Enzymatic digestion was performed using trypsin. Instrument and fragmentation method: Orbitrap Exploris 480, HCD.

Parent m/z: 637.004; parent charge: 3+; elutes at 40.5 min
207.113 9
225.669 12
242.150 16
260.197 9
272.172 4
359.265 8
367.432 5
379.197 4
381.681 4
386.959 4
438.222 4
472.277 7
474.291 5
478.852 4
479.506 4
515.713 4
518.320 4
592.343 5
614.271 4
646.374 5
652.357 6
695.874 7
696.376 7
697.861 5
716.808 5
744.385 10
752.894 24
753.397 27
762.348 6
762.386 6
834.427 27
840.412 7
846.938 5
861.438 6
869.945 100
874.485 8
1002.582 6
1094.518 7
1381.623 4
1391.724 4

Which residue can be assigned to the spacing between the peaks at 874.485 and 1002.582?
The observed gap, 128.097, agrees with the residue mass of lysine (K), 128.095.

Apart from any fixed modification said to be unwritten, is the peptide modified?
No modification to report.

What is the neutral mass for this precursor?
Computed: 1907.990 Da. Method: (m/z − 1.00728) × 3.

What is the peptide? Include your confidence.
#1 AVAYNSSDVKDITADVLK (very high, 99%)

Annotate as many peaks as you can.
242.15 b3 | 260.20 y2 | 359.27 y3 | 474.29 y4 | 646.37 y6 | 652.36 y12++ | 695.87 y13++ | 696.38 y13++ isotope | 744.39 y14-NH3++ | 752.89 y14++ | 753.40 y14++ isotope | 834.43 y15++ | 861.44 y16-NH3++ | 869.95 y16++ | 874.49 y8 | 1002.58 y9